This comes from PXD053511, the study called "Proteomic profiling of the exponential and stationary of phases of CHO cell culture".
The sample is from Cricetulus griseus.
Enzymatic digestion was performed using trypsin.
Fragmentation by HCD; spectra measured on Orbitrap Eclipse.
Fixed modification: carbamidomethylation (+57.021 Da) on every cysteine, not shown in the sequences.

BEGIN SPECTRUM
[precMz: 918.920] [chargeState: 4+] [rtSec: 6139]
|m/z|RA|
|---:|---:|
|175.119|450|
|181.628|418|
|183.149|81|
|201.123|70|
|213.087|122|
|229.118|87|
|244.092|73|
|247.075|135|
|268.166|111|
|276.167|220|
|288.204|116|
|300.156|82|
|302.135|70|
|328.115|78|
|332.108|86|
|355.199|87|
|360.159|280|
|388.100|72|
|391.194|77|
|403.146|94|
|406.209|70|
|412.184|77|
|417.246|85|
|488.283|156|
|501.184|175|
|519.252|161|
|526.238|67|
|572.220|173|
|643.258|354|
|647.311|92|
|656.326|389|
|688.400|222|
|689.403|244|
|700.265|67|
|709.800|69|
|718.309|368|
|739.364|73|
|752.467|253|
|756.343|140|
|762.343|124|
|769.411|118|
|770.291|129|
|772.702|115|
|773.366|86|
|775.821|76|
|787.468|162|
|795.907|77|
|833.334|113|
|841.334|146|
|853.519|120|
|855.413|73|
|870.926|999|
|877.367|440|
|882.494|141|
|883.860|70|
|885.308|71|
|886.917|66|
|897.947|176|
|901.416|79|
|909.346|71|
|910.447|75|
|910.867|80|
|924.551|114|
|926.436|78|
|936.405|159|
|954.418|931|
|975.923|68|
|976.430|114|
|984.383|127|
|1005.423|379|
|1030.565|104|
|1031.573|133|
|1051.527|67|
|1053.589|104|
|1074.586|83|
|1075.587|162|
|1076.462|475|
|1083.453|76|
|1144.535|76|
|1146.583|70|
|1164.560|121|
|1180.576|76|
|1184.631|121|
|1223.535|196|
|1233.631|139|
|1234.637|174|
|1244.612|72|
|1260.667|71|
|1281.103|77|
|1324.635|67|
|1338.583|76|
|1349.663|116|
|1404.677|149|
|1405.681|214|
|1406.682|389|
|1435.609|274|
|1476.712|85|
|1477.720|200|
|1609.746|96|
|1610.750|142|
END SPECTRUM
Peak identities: [(175.119, "y1+"), (244.092, "int GDA"), (268.166, "int PLG"), (276.167, "y2+"), (300.156, "int DAL"), (302.135, "int SVD"), (328.115, "int DDP"), (332.108, "int TDD"), (355.199, "int PLGS"), (391.194, "y3+"), (403.146, "int ATDD"), (412.184, "int PGEQ"), (519.252, "y4+"), (647.311, "y5+"), (709.800, "y12-NH3++"), (718.309, "y12++"), (762.343, "y6+"), (770.291, "b8+"), (775.821, "y13++"), (833.334, "y14++"), (841.334, "b9+"), (877.367, "y7+"), (883.860, "y15++"), (910.867, "y16-NH3++"), (936.405, "b10-H2O+"), (954.418, "b10+"), (975.923, "y17++"), (976.430, "y17++ iso1"), (1005.423, "y8+"), (1076.462, "y9+"), (1164.560, "b12+"), (1223.535, "y10+"), (1435.609, "y12+"), (1476.712, "b16-H2O+"), (1609.746, "b17+"), (1610.750, "b17+ iso1")]
Rank 1: APGEQDGDALPLGSSVDILATDDPDFAQDDQQDTR (99%)
PTMs: none
Theoretical neutral mass: 3671.6347 Da
Explained intensity: 41%
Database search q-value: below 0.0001
Precursor neutral mass: 3671.651 Da
Residues whose order the peaks leave open: A1-D8, P11-L12, G13-D17, L19-A20, P24-D25
Probably co-isolated: MDLAGDSDGWVSLAELR, charge 2, m/z 917.94; its peaks: b2+ 247.075, y2+ 288.204, b3+ 360.159, y3+ 417.246, y4+ 488.283, y6+ 688.400, y7+ 787.468, y9+ 1030.565, y13+ 1404.677